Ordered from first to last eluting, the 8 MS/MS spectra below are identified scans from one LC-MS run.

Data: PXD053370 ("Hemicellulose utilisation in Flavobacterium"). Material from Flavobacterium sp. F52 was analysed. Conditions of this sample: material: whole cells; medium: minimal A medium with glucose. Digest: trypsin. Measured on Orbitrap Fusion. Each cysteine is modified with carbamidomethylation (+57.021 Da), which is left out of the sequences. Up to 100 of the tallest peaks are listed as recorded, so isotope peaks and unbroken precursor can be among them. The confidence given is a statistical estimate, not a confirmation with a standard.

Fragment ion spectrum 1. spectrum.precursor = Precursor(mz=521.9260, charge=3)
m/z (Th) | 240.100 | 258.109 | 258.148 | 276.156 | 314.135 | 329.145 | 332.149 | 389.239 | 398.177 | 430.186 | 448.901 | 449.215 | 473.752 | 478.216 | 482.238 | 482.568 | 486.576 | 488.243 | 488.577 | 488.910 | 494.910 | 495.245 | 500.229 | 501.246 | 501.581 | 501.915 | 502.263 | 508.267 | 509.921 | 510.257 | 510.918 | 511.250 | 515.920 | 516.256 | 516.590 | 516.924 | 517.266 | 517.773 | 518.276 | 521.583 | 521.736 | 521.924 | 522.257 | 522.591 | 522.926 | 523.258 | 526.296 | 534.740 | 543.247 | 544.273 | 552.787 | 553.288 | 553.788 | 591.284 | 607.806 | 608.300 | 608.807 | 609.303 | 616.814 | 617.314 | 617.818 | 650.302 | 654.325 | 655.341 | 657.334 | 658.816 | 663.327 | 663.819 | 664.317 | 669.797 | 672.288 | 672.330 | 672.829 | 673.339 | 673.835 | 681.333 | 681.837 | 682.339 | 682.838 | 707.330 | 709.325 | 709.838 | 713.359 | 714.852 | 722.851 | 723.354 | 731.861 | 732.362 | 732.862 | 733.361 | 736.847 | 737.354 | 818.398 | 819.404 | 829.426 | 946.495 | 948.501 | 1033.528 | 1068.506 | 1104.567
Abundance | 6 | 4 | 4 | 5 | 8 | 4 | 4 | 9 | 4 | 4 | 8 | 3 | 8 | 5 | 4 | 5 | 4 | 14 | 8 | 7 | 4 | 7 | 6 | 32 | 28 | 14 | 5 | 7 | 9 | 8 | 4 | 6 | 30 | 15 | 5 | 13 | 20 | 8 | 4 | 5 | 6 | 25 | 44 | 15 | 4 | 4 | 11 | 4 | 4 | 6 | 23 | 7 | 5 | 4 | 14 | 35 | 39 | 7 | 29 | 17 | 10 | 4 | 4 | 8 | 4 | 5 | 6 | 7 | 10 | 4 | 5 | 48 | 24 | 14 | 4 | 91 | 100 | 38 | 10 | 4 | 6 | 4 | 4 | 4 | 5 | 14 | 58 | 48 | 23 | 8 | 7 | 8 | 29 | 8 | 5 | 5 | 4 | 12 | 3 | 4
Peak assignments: 258.109 is EQ internal; 258.148 is y(2)-H2O+; 276.156 is y(2)+; 314.135 is b(3)-H2O+; 329.145 is EQA internal; 332.149 is b(3)+; 389.239 is y(3)+; 473.752 is y(7)++; 488.243 is y(12)+++; 488.577 is y(12)+++ iso1; 488.910 is y(12)+++ iso2; 508.267 is y(8)-H2O++; 515.920 is precursor-H2O+++; 516.256 is precursor-H2O+++ iso1; 516.590 is precursor-H2O+++ iso2; 517.266 is y(8)++; 517.773 is y(8)++ iso1; 518.276 is y(8)++ iso2; 521.924 is precursor+++; 522.257 is precursor+++ iso1; 522.591 is precursor+++ iso2; 522.926 is precursor+++ iso3; 526.296 is y(4)+; 544.273 is y(9)-NH3++; 552.787 is y(9)++; 553.288 is y(9)++ iso1; 553.788 is y(9)++ iso2; 607.806 is y(10)-H2O++; 608.300 is y(10)-NH3++; 608.807 is y(10)-NH3++ iso1; 609.303 is y(10)-NH3++ iso2; 616.814 is y(10)++; 617.314 is y(10)++ iso1; 617.818 is y(10)++ iso2; 655.341 is y(5)+; 672.330 is y(11)-H2O++; 672.829 is y(11)-H2O++ iso1; 681.333 is y(11)++; 681.837 is y(11)++ iso1; 682.339 is y(11)++ iso2; 682.838 is y(11)++ iso3; 709.325 is b(12)++; 722.851 is y(12)-H2O++; 723.354 is y(12)-NH3++; 731.861 is y(12)++; 732.362 is y(12)++ iso1; 732.862 is y(12)++ iso2; 733.361 is y(12)++ iso3; 818.398 is y(6)+; 819.404 is y(6)+ iso1; 946.495 is y(7)+; 1033.528 is y(8)+; 1104.567 is y(9)+
Leading candidate: TTEQASKYEHLEK (confidence 0.99)
Precursor mass error: -0.9 ppm
Intensity explained: 76%
Cleavages seen: 12 of 12
Residues whose order the peaks leave open: none

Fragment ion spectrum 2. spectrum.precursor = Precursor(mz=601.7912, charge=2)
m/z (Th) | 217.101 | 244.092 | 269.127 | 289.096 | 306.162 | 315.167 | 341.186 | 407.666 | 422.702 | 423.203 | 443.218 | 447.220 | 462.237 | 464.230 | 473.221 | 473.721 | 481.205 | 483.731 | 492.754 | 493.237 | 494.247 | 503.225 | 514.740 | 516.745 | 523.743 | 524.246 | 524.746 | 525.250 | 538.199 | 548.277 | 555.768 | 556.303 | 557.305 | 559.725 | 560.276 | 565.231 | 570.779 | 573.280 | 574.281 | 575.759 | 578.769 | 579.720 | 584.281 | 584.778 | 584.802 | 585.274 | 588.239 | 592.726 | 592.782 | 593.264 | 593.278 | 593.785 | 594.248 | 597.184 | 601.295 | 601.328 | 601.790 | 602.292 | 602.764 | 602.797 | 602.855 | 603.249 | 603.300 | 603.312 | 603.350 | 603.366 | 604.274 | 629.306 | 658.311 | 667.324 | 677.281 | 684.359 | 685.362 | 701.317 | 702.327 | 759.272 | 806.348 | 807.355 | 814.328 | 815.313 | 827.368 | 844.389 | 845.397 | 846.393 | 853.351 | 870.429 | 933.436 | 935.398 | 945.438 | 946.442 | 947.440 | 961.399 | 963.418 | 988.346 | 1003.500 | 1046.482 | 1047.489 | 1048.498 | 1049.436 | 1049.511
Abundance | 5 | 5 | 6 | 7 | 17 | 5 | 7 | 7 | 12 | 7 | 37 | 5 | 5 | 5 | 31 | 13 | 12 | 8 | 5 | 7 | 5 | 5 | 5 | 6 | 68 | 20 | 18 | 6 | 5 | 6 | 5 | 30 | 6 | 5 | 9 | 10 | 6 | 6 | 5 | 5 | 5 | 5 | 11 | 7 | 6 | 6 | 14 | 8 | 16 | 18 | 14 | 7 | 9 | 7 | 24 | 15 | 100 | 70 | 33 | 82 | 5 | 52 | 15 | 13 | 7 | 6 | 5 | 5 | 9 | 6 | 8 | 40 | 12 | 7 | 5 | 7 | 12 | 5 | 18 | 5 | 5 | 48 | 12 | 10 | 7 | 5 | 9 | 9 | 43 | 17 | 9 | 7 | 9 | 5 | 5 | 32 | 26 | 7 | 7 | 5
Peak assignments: 289.096 is CQ internal; 306.162 is y(2)+; 341.186 is b(4)-H2O+; 422.702 is y(6)++; 423.203 is y(6)++ iso1; 443.218 is y(3)+; 473.221 is y(7)++; 473.721 is y(7)++ iso1; 503.225 is TCQL internal; 514.740 is b(9)++; 523.743 is y(8)++; 524.246 is y(8)++ iso1; 524.746 is y(8)++ iso2; 525.250 is y(8)++ iso3; 556.303 is y(4)+; 557.305 is y(4)+ iso1; 573.280 is y(9)++; 592.782 is precursor-H2O++; 593.278 is precursor-H2O++ iso1; 593.785 is precursor-H2O++ iso2; 601.790 is precursor++; 602.292 is precursor++ iso1; 602.797 is precursor++ iso2; 603.300 is precursor++ iso3; 667.324 is y(5)-NH3+; 684.359 is y(5)+; 685.362 is y(5)+ iso1; 827.368 is y(6)-NH3+; 844.389 is y(6)+; 845.397 is y(6)+ iso1; 945.438 is y(7)+; 946.442 is y(7)+ iso1; 947.440 is y(7)+ iso2; 1046.482 is y(8)+; 1047.489 is y(8)+ iso1; 1048.498 is y(8)+ iso2
Leading candidate: GVTTCQLHMR (confidence 0.99)
Precursor mass error: -1.5 ppm
Intensity explained: 61%
Cleavages seen: 9 of 9
Residues whose order the peaks leave open: none

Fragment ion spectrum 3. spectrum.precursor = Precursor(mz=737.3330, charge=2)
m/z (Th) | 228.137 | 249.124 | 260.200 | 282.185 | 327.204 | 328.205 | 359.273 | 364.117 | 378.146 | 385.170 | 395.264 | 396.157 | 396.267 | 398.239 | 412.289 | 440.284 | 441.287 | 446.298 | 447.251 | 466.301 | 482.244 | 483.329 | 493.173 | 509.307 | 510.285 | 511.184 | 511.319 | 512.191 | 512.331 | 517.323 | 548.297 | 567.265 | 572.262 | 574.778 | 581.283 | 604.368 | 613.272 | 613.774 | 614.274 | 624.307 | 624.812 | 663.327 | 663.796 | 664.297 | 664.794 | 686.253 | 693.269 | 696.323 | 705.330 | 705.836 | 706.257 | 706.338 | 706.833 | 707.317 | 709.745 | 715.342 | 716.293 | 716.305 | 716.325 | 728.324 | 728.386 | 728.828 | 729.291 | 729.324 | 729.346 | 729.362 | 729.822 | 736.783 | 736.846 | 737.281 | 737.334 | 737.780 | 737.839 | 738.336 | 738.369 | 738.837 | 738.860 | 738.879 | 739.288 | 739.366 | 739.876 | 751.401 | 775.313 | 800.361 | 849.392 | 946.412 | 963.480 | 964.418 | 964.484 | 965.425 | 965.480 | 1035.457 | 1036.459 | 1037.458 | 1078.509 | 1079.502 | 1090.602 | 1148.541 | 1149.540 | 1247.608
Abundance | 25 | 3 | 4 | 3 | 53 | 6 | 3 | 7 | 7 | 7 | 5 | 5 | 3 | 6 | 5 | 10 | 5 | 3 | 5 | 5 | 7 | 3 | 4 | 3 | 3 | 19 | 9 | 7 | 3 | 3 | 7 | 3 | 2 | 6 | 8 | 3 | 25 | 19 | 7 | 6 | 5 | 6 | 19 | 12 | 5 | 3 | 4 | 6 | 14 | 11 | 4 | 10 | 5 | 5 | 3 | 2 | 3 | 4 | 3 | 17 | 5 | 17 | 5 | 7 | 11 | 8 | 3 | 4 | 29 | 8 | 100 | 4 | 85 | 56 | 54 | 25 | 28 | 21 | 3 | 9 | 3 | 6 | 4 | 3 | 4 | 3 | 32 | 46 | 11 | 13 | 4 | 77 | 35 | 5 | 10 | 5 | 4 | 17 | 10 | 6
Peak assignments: 249.124 is b(2)+; 260.200 is y(2)+; 364.117 is TM(ox)D internal; 378.146 is b(3)-H2O+; 396.157 is b(3)+; 446.298 is y(4)+; 482.244 is y(9)++; 493.173 is b(4)-H2O+; 511.184 is b(4)+; 512.191 is b(4)+ iso1; 604.368 is y(6)+; 613.272 is y(11)++; 613.774 is y(11)++ iso1; 614.274 is y(11)++ iso2; 663.796 is y(12)++; 664.297 is y(12)++ iso1; 664.794 is y(12)++ iso2; 705.330 is precursor-CH4SO++; 705.836 is precursor-CH4SO++ iso1; 706.338 is precursor-CH4SO++ iso2; 706.833 is precursor-CH4SO++ iso3; 728.324 is precursor-H2O++; 728.828 is precursor-H2O++ iso1; 729.324 is precursor-H2O++ iso2; 729.822 is precursor-H2O++ iso3; 737.334 is precursor++; 737.839 is precursor++ iso1; 738.336 is precursor++ iso2; 738.837 is precursor++ iso3; 751.401 is y(7)+; 849.392 is y(8)-NH3+; 963.480 is y(9)+; 964.484 is y(9)+ iso1; 965.480 is y(9)+ iso2; 1078.509 is y(10)+
Leading candidate: FTM(ox)DPDM(ox)SASVIK (confidence 0.99)
Precursor mass error: -0.9 ppm
Intensity explained: 46%
Cleavages seen: 8 of 12
Residues whose order the peaks leave open: P5-D6, S8-A9, S10-V11, I12-K13
Apparently also in the isolation window: LNVIANGEDTSVNK [z=2] - 327.204 is b(3)+; 440.284 is b(4)+; 511.319 is b(5)+; 663.327 is y(6)+

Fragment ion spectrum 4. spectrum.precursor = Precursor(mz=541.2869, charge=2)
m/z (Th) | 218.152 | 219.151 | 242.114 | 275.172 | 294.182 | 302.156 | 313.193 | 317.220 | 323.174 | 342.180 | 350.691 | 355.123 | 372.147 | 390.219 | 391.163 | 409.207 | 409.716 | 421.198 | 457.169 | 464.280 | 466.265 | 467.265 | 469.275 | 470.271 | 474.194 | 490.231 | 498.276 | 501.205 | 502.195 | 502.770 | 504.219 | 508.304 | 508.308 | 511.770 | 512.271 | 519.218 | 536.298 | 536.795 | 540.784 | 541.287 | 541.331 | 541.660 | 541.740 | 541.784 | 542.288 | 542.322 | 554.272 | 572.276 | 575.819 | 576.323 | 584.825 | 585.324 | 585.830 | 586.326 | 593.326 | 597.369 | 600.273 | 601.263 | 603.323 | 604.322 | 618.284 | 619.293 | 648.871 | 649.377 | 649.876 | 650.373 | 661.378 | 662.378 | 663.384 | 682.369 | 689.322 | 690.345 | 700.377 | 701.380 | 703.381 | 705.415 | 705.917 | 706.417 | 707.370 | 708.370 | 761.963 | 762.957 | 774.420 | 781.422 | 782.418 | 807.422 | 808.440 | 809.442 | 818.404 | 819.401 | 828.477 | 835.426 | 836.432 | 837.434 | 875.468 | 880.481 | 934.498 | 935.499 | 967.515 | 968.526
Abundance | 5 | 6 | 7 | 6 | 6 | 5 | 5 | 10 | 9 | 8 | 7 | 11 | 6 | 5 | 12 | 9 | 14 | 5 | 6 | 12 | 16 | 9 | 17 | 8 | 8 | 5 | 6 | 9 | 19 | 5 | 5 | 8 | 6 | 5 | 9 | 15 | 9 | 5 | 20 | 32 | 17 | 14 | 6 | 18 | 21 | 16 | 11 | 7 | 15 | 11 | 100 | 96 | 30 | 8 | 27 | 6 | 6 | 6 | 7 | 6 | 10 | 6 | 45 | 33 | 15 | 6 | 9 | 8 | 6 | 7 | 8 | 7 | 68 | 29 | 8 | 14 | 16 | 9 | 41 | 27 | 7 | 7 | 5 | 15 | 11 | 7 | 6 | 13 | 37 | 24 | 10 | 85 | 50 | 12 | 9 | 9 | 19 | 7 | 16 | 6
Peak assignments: 218.152 is y(2)+; 219.151 is a(2)+; 317.220 is y(3)+; 372.147 is QNE internal; 391.163 is NEF internal; 409.207 is y(7)-H2O++; 464.280 is y(4)+; 490.231 is NEFV internal; 519.218 is QNEF internal; 541.287 is precursor++; 593.326 is y(5)+; 600.273 is b(5)-H2O+; 601.263 is b(5)-NH3+; 618.284 is b(5)+; 619.293 is b(5)+ iso1; 690.345 is y(6)-NH3+; 707.370 is y(6)+; 708.370 is y(6)+ iso1; 818.404 is y(7)-NH3+; 819.401 is y(7)-NH3+ iso1; 835.426 is y(7)+; 836.432 is y(7)+ iso1; 837.434 is y(7)+ iso2; 934.498 is y(8)+; 935.499 is y(8)+ iso1
Leading candidate: FVQNEFVAK (confidence 0.99)
Precursor mass error: -1.1 ppm
Intensity explained: 31%
Cleavages seen: 7 of 8
Residues whose order the peaks leave open: A8-K9

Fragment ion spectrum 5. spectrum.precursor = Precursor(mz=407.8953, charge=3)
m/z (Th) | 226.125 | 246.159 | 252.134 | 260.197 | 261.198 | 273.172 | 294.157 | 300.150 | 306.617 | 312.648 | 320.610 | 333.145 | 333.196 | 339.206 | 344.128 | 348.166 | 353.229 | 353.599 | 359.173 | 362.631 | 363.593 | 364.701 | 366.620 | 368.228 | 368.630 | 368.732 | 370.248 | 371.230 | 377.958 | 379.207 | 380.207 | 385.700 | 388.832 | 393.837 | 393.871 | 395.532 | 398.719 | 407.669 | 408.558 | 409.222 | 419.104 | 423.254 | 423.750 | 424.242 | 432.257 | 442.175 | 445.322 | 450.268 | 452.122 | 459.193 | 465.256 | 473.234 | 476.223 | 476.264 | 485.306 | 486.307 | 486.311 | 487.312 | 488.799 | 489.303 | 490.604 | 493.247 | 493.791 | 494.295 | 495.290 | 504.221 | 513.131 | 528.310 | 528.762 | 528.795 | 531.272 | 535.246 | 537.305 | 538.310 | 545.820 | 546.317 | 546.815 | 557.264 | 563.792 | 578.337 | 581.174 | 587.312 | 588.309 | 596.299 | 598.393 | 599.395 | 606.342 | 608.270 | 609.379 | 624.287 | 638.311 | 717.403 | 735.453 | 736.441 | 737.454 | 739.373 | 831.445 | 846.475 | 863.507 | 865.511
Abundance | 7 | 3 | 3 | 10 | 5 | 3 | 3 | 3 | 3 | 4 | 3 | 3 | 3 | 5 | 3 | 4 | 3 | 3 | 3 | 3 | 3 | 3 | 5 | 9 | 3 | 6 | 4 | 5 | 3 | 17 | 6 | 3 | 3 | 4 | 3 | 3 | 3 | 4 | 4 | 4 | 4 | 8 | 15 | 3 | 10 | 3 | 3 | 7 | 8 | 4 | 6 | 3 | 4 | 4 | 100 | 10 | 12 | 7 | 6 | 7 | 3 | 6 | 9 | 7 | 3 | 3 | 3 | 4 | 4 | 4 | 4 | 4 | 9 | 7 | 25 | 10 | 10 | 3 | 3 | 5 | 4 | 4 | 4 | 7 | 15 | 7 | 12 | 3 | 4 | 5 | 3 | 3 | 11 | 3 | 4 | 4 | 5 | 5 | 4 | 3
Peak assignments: 260.197 is y(2)+; 312.648 is b(5)++; 359.173 is b(3)+; 368.228 is y(6)++; 368.732 is y(6)++ iso1; 371.230 is y(3)-NH3+; 379.207 is LQH internal; 380.207 is LQH internal iso1; 432.257 is y(7)++; 473.234 is b(8)-NH3++; 476.264 is QHIP internal; 485.306 is y(4)+; 486.307 is y(4)+ iso1; 486.311 is y(4)+ iso1; 487.312 is y(4)+ iso2; 488.799 is y(8)++; 489.303 is y(8)++ iso1; 493.247 is NLQH internal; 537.305 is y(9)-NH3++; 545.820 is y(9)++; 546.317 is y(9)++ iso1; 546.815 is y(9)++ iso2; 596.299 is a(5)+; 598.393 is y(5)+; 599.395 is y(5)+ iso1; 624.287 is b(5)+; 735.453 is y(6)+; 846.475 is y(7)-NH3+; 863.507 is y(7)+
Leading candidate: MNLQHIPQIK (confidence 0.99)
Precursor mass error: -4.8 ppm
Intensity explained: 52%
Cleavages seen: 7 of 9
Residues whose order the peaks leave open: P7-Q8, I9-K10

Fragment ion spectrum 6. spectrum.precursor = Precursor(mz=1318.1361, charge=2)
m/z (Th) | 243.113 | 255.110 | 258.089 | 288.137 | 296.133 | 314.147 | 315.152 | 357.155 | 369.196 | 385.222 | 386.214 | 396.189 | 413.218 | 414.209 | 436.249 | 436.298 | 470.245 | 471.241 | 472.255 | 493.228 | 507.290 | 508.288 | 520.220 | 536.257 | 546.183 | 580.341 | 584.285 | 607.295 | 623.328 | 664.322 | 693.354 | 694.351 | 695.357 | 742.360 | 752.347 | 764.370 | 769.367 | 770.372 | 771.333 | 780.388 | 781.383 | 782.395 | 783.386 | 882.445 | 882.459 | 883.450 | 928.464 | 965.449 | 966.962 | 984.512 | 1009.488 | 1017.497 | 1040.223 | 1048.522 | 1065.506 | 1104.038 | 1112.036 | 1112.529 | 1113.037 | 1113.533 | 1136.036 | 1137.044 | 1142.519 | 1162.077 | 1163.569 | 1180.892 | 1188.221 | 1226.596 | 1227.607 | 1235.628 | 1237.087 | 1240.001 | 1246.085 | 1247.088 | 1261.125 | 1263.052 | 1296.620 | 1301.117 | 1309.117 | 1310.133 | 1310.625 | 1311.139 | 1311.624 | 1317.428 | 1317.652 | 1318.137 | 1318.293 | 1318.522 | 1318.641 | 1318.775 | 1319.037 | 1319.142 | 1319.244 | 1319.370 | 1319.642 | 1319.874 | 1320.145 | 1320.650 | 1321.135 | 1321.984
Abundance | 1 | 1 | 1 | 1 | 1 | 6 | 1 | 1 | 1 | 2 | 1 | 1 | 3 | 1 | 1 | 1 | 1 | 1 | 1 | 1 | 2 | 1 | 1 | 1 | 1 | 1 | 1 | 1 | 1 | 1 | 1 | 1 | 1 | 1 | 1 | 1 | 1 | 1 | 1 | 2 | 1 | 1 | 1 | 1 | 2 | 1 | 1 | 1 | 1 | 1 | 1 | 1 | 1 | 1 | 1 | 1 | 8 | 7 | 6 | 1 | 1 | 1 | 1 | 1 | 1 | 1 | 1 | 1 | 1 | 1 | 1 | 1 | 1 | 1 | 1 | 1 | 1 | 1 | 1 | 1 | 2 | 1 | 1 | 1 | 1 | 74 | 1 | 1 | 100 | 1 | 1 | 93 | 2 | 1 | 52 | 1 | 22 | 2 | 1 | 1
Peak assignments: 243.113 is b(3)+; 258.089 is PC internal; 296.133 is b(4)-H2O+; 314.147 is b(4)+; 315.152 is b(4)+ iso1; 385.222 is a(5)+; 396.189 is b(5)-NH3+; 413.218 is b(5)+; 436.249 is y(4)+; 470.245 is PCVL internal; 507.290 is y(5)+; 508.288 is y(5)+ iso1; 536.257 is CVLY internal; 693.354 is y(7)+; 694.351 is y(7)+ iso1; 752.347 is b(8)-NH3+; 769.367 is b(8)+; 780.388 is y(8)+; 882.445 is b(9)+; 883.450 is b(9)+ iso1; 928.464 is b(18)++; 1112.036 is y(21)++; 1112.529 is y(21)++ iso1; 1113.037 is y(21)++ iso2; 1113.533 is y(21)++ iso3; 1136.036 is b(23)++; 1142.519 is b(12)-NH3+; 1163.569 is y(11)+; 1261.125 is y(25)++; 1309.117 is precursor-H2O++; 1318.137 is precursor++; 1318.641 is precursor++ iso1; 1319.142 is precursor++ iso2; 1319.642 is precursor++ iso3
Leading candidate: NAGAVPCVLYGGNQAVHFSADAAAFK (confidence 0.99)
Precursor mass error: -2.8 ppm
Intensity explained: 85%
Cleavages seen: 12 of 25
Residues whose order the peaks leave open: A2-G3, P6-V8, Y10-A15, V16-F18, A20-D21, A24-K26

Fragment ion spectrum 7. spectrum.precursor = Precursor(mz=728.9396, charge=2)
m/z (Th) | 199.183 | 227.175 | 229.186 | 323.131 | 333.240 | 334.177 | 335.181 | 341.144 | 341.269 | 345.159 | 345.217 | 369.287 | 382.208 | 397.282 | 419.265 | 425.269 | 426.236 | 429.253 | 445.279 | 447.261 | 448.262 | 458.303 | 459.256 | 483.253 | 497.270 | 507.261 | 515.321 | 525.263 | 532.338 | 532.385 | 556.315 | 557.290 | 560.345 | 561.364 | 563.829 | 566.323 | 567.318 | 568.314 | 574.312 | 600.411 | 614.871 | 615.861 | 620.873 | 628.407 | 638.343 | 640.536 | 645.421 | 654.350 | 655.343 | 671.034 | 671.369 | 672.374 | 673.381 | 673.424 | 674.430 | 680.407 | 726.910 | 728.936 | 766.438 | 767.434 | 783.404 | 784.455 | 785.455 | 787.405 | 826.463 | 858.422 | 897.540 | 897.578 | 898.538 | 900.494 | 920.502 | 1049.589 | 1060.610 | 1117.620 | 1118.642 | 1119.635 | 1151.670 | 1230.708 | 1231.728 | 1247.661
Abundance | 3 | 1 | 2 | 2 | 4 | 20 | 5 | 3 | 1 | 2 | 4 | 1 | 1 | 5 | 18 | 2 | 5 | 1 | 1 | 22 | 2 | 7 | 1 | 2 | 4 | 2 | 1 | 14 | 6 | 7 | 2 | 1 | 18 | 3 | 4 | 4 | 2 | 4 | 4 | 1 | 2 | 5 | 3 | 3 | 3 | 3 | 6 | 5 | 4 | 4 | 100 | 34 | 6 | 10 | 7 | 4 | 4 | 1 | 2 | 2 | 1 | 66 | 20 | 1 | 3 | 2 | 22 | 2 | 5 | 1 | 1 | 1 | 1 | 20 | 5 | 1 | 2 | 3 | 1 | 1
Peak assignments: 199.183 is a(2)+; 227.175 is b(2)+; 334.177 is LGY internal; 335.181 is LGY internal iso1; 341.144 is PEN internal; 369.287 is a(4)+; 397.282 is b(4)+; 445.279 is y(4)+; 447.261 is LLGY internal; 448.262 is LLGY internal iso1; 525.263 is PENLA internal; 556.315 is y(5)-H2O+; 557.290 is y(5)-NH3+; 560.345 is b(5)+; 574.312 is y(5)+; 615.861 is y(11)++; 654.350 is y(6)-NH3+; 671.369 is y(6)+; 672.374 is y(6)+ iso1; 673.381 is y(6)+ iso2; 673.424 is b(6)+; 674.430 is b(6)+ iso1; 766.438 is y(7)-H2O+; 767.434 is y(7)-NH3+; 784.455 is y(7)+; 785.455 is y(7)+ iso1; 897.540 is y(8)+; 898.538 is y(8)+ iso1; 1060.610 is y(9)+; 1117.620 is y(10)+; 1230.708 is y(11)+
Leading candidate: ILLGYLLPENLAK (confidence 0.99)
Precursor mass error: -3.7 ppm
Intensity explained: 73%
Cleavages seen: 8 of 12
Residues whose order the peaks leave open: N10-K13

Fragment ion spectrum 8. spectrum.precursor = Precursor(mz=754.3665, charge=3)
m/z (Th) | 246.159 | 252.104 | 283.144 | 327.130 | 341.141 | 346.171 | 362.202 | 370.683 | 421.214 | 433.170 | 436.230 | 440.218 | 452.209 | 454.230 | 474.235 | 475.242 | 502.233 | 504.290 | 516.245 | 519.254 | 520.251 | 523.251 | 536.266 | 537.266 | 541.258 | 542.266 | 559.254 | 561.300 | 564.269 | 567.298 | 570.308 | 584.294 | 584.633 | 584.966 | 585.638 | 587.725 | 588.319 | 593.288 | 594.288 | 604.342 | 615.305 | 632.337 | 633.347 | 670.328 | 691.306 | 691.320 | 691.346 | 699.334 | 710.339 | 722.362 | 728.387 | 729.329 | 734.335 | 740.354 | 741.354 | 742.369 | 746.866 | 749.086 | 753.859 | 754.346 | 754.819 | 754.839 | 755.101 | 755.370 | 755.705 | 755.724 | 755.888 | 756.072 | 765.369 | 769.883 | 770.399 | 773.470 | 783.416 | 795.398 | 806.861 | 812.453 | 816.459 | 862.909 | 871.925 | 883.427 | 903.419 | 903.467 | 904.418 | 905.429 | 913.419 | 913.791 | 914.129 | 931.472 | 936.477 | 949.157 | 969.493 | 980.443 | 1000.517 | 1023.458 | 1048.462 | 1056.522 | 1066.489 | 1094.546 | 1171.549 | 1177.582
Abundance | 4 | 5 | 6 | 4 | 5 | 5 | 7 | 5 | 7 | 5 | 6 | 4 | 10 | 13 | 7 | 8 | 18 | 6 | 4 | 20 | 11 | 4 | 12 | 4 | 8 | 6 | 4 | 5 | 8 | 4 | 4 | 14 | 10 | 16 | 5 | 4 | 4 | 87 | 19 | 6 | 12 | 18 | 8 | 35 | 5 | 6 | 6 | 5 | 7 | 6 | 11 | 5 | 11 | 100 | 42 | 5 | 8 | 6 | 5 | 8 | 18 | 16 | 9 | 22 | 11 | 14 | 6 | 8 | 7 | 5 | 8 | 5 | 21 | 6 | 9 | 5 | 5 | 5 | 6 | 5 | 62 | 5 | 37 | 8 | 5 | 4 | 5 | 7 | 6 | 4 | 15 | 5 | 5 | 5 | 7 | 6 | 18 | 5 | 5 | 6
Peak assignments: 327.130 is YY internal; 362.202 is y(3)+; 370.683 is y(7)++; 452.209 is y(8)++; 502.233 is b(5)-NH3+; 519.254 is b(5)+; 536.266 is y(5)+; 537.266 is y(5)+ iso1; 593.288 is y(6)+; 594.288 is y(6)+ iso1; 604.342 is a(6)+; 615.305 is b(6)-NH3+; 632.337 is b(6)+; 728.387 is b(7)-NH3+; 740.354 is y(7)+; 741.354 is y(7)+ iso1; 806.861 is y(14)-NH3++; 816.459 is b(8)+; 862.909 is y(15)-H2O++; 903.419 is y(8)+; 904.418 is y(8)+ iso1; 905.429 is y(8)+ iso2; 1048.462 is y(9)-H2O+; 1066.489 is y(9)+; 1094.546 is b(10)+; 1177.582 is b(11)-H2O+
Leading candidate: GAINYILADYTYYFGSSSQK (confidence 0.90)
Precursor mass error: +3.9 ppm
Intensity explained: 49%
Cleavages seen: 10 of 19
Residues whose order the peaks leave open: G1-Y5, L7-A8, D9-Y10, S18-K20